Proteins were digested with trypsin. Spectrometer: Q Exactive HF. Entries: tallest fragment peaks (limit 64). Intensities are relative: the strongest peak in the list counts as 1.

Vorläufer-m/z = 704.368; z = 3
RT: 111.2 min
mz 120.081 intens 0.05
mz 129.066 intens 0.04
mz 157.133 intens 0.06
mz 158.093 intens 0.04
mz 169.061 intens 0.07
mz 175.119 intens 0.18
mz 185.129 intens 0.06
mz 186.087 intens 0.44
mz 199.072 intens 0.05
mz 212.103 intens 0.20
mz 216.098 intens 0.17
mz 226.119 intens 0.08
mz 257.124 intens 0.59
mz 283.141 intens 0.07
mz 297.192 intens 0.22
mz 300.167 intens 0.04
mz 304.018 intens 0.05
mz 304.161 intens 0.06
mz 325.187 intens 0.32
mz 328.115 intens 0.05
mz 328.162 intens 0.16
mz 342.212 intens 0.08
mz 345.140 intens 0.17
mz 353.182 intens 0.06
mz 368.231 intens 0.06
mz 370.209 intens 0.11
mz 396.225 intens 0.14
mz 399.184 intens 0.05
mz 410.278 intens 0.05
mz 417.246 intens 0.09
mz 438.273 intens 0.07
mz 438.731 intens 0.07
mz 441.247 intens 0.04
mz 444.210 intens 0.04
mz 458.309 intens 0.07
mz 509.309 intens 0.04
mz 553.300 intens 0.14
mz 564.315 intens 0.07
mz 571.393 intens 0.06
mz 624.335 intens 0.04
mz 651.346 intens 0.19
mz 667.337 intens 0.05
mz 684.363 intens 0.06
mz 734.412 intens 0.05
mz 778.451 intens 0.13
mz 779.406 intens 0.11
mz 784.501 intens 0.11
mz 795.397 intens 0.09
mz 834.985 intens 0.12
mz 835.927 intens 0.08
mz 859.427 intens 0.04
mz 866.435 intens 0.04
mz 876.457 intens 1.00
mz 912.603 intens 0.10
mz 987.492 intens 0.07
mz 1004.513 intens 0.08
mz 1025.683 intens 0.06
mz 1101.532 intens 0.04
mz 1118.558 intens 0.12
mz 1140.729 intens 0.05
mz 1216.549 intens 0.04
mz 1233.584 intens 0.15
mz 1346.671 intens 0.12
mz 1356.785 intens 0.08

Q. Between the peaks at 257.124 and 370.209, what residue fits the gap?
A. Measured gap 113.085 versus residue mass 113.084: a match to leucine or isoleucine (L/I).

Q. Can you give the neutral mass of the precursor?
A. In daltons, 2110.082, from (m/z − 1.00728) × 3.

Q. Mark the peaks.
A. F immonium 120.081 | internal AI-CO 157.133 | a2 158.093 | b2-NH3 169.061 | y1 175.119 | internal AI 185.129 | b2 186.087 | internal PGG 212.103 | internal QP 226.119 | b3 257.124 | internal APGG 283.141 | y2 304.161 | internal PGGI 325.187 | a4 342.212 | b4-NH3 353.182 | b4 370.209 | y3 417.246 | internal PGGIL 438.273 | y7++ 438.731 | b5 441.247 | internal PGGILD 553.300 | y4 564.315 | y5 651.346 | y6 779.406 | y15++ 835.927 | y7-NH3 859.427 | y7 876.457 | y8-NH3 987.492 | y8 1004.513 | y9-NH3 1101.532 | y9 1118.558 | y10-NH3 1216.549 | y10 1233.584 | y11 1346.671

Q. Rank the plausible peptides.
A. ANAIAPGGILDNQPQSFLER
Probability correct: 0.99
Not ruled out: none in contention
Likely also present: TNEVIAQSEDIKNVIGIIR (3+), giving b2 216.098 | b3 345.140 | b4 444.210 | y4 458.309 | y5 571.393 | y7 784.501 | y8 912.603 | y9 1025.683 | y12 1356.785